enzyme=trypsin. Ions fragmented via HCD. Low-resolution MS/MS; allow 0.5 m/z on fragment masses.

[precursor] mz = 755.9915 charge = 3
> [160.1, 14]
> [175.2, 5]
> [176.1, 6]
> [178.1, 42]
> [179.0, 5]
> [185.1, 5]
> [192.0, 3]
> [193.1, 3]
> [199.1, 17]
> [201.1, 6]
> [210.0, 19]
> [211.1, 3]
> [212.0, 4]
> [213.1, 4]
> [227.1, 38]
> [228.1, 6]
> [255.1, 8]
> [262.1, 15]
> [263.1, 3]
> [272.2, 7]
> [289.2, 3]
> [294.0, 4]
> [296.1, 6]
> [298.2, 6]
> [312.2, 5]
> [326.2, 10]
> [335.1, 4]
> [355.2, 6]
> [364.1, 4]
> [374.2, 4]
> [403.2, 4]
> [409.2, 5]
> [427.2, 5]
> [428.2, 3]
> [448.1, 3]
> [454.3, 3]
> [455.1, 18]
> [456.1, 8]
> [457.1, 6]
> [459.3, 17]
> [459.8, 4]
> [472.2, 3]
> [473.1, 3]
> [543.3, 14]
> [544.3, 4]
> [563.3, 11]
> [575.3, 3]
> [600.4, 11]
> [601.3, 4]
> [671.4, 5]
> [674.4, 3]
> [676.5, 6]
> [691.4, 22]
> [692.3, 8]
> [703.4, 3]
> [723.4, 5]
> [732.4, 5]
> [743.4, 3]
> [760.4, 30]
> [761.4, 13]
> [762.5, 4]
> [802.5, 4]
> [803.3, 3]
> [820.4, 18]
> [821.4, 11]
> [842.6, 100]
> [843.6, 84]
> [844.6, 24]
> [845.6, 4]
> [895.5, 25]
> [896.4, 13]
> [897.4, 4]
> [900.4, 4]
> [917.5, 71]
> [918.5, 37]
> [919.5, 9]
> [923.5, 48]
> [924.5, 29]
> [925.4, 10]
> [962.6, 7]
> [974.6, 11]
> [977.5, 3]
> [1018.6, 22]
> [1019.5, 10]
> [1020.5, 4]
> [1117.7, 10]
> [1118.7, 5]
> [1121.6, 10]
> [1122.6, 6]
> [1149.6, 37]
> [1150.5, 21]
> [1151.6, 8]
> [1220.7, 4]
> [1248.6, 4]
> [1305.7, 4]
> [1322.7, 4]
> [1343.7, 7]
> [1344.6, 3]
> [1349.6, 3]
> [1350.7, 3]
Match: [Carbamidomethyl]-DRVDC[Carbamidomethyl]GYPEVTPEQC[Carbamidomethyl]NNR 0.40 / D[Carbamidomethyl]RVDC[Carbamidomethyl]GYPEVTPEQC[Carbamidomethyl]NNR 0.15 / DRVD[Carbamidomethyl]C[Carbamidomethyl]GYPEVTPEQC[Carbamidomethyl]NNR 0.05
Precursor neutral mass: 2264.953 Da
Interpreted peaks under the best match: 175.2 is y1, 289.2 is y2, 312.2 is b2-NH3, 403.2 is y3, 459.3 is y7²⁺, 543.3 is b4, 544.3 is b4 M+1, 563.3 is y4, 575.3 is b9²⁺, 674.4 is y5-NH3, 691.4 is y5, 692.3 is y5 M+1, 703.4 is b5, 743.4 is b6-NH3, 760.4 is b6, 761.4 is b6 M+1, 802.5 is y6-H2O, 820.4 is y6, 821.4 is y6 M+1, 895.5 is a7, 900.4 is y7-NH3, 917.5 is y7, 918.5 is y7 M+1, 923.5 is b7, 924.5 is b7 M+1, 1018.6 is y8, 1019.5 is y8 M+1, 1117.7 is y9, 1118.7 is y9 M+1, 1149.6 is b9, 1150.5 is b9 M+1, 1248.6 is b10, 1343.7 is y11, 1344.6 is y11 M+1, 1349.6 is b11, 1350.7 is b11 M+1